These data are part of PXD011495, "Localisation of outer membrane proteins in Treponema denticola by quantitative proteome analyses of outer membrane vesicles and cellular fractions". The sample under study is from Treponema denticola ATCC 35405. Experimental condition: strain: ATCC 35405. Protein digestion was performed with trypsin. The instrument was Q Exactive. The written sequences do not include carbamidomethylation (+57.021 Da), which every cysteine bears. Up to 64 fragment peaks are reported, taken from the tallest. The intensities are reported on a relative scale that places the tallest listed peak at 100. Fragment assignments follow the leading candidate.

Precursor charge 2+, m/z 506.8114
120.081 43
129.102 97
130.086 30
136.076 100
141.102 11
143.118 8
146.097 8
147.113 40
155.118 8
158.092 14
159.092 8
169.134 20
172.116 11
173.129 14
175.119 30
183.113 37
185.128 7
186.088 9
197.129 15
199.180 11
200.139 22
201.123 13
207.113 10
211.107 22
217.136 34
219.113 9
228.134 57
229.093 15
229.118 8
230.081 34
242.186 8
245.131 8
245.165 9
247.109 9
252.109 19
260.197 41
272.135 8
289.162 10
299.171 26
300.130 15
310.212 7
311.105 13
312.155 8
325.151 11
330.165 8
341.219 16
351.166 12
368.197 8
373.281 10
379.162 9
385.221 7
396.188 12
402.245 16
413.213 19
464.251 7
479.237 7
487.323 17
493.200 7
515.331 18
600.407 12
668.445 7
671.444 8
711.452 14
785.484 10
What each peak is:
147.113 y1 +K
260.197 y2 +L
373.281 y3 +I
487.323 y4 +N
600.407 y5 +L
671.444 y6 +A
785.484 y7 +N
228.134 b2 +LN
413.213 b4 +NA
129.102 y1-H2O
130.086 y1-NH3
242.186 y2-H2O
211.107 b2-NH3
325.151 b3-NH3
396.188 b4-NH3
200.139 a2
385.221 a4
299.171 internal NAL
300.130 internal NNA
341.219 internal LNI
Matches:
- LNNALNILK (prob. 0.99)
Elemental formula: C45H81N13O13
Mass error: +0.6 ppm
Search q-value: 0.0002
Protein's organism: Treponema denticola
Observed mass: 1011.608 Da
Order not shown by the fragments: L1-N2
Apparently also in the isolation window: CPFTHYPVIIGGR [z=3] - y1 175.119, y3 289.162, y4 402.245, y5 515.331, y7 711.452